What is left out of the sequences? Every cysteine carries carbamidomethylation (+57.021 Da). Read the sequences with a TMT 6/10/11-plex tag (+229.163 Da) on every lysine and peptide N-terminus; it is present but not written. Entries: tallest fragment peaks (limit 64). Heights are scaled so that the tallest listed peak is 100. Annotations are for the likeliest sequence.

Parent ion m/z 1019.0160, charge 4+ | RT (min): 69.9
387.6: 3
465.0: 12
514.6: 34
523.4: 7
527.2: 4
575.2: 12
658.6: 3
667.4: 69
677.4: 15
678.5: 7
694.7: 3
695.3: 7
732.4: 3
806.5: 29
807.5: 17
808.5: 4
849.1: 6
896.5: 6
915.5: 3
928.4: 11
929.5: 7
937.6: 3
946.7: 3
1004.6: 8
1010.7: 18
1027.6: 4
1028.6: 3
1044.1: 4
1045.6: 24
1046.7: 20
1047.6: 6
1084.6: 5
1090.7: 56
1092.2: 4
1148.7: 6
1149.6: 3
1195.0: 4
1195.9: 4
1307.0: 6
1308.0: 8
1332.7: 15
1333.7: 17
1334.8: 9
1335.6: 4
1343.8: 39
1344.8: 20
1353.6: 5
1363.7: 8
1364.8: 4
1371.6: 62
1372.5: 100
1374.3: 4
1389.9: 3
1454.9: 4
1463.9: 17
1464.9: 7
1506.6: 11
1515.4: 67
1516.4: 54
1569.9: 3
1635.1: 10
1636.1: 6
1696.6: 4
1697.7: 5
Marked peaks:
- 523.4: y2
- 575.2: y7++
- 677.4: b4
- 678.5: b4 13C
- 806.5: y4
- 807.5: y4 13C
- 928.4: b7-H2O
- 937.6: y5
- 946.7: b7
- 1027.6: b8-H2O
- 1045.6: b8
- 1046.7: b8 13C
- 1148.7: y7
- 1149.6: y7 13C
- 1307.0: b22++
- 1332.7: y9
- 1371.6: b23++
Match: IGYNPATVPFVPISGWHGDNM(ox)LEPSPNMPWFK - 0.90
Matched intensity: 26%
Cleavages seen: 9 of 31
Protein match: Elongation factor 1-alpha 2 (EEF1A2, Q05639)
Protein's organism: Homo sapiens

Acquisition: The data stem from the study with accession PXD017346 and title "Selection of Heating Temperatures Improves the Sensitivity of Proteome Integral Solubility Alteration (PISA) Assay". Source species: Homo sapiens. Recorded for this sample: material: cell line lysate. The protease used was trypsin. The fragmentation method was CID, and the measurements were made on Orbitrap Fusion. Fragments were measured at unit resolution, so match them within 0.5 m/z.